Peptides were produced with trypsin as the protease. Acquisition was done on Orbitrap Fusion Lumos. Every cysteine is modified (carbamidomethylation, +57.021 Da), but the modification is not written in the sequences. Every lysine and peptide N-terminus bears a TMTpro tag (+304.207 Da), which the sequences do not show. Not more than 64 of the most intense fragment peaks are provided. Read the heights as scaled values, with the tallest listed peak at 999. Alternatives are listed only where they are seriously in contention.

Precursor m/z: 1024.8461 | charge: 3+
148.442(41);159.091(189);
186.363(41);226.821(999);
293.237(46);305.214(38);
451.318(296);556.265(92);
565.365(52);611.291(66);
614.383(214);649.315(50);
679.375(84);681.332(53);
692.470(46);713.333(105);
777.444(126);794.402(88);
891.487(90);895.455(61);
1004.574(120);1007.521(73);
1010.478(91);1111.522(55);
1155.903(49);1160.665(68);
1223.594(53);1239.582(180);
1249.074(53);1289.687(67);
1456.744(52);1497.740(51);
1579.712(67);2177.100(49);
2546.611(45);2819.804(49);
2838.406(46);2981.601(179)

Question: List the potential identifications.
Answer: M[+15.9949]NIDTDTQWATWEGVLNYYK (prob. 99%)

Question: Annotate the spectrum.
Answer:
- 451.32: y(1)
- 614.38: y(2)
- 159.09: immonium W
- 1239.58: b(8)
- 777.44: y(3)
- 1004.57: y(5)
- 1010.48: b(6)
- 891.49: y(4)
- 794.40: b(4)
- 679.38: b(3)
- 1160.67: y(7)
- 895.46: b(5)
- 1111.52: b(7)
- 305.21: cleaved tag

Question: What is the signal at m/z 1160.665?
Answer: The ion observed at m/z 1160.665 is y(7). It represents the last 7 residues (GVLNYYK), charge 1+.

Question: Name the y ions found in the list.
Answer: y1, y2, y3, y4, y5 and y7.

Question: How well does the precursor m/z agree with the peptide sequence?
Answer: A theoretical m/z of 1024.8471 puts the error at -1.0 ppm.